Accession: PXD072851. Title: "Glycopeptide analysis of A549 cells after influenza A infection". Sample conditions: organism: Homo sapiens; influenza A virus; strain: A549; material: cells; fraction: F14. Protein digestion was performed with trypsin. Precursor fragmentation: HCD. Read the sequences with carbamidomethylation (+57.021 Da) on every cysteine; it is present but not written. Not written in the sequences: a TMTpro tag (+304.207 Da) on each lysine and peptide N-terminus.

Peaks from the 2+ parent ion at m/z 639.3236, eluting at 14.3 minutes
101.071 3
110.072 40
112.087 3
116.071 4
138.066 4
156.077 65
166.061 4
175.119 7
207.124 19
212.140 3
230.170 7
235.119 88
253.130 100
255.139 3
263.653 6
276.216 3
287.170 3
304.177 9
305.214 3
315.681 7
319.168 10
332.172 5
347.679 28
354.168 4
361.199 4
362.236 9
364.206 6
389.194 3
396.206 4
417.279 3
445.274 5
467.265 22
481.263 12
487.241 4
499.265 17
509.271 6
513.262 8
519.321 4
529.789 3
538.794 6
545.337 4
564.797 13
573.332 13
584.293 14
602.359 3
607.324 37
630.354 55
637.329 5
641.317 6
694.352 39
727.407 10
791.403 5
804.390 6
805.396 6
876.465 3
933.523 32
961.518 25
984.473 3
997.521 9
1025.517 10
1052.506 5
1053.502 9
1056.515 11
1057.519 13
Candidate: GM[Oxidation]QGPPHPH (0.99)
Mods: oxidation on M2
Elemental formula: C49[13C]7H85N15[15N]2O15S
Precursor error: +1.5 ppm
Cleavages seen: 7 of 8
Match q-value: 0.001
Protein's organism: Homo sapiens
Specificity: one end was not made by the enzyme
Order not fixed by the main ion series: P6-H7
Peak annotations: 101.07 imm Q | 110.07 imm H | 138.07 y1-H2O | 156.08 y1 | 235.12 y2-H2O | 253.13 y2 | 305.21 tag ion | 332.17 int. PPH | 362.24 b1 | 389.19 int. GPPH | 445.27 b2-CH4SO | 487.24 y4 | 509.27 b2 | 513.26 b7++ | 573.33 b3-CH4SO | 584.29 y5 | 607.32 p-CH4SO++ | 630.35 b4-CH4SO | 637.33 b3 | 641.32 y6 | 694.35 b4 | 727.41 b5-CH4SO | 791.40 b5 | 961.52 b7-CH4SO | 997.52 a7 | 1025.52 b7